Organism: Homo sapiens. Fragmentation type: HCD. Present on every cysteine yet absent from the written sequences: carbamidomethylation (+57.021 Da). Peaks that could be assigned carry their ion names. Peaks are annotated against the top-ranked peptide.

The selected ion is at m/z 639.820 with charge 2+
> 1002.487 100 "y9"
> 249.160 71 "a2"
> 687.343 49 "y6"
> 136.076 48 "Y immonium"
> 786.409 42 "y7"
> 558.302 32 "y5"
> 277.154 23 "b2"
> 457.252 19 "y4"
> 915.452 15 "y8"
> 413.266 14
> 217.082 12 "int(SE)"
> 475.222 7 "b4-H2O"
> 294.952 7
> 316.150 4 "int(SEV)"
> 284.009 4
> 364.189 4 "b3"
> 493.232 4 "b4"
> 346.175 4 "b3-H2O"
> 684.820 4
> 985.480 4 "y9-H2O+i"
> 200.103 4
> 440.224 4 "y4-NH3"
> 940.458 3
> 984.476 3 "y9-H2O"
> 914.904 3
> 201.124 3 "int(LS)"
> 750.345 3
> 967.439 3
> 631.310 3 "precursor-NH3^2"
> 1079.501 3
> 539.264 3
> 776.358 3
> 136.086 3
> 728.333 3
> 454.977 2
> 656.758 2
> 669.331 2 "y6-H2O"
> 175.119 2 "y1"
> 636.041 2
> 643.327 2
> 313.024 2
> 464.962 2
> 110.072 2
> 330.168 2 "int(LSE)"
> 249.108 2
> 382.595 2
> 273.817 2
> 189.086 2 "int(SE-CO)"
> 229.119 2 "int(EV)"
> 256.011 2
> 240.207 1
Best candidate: YLSEVETPNAR
Match confidence: 99%
Molecular formula: C55H87N15O20
Calculated monoisotopic mass: 1277.6252 Da
Bond coverage: 7 of 10
Protein's organism: Homo sapiens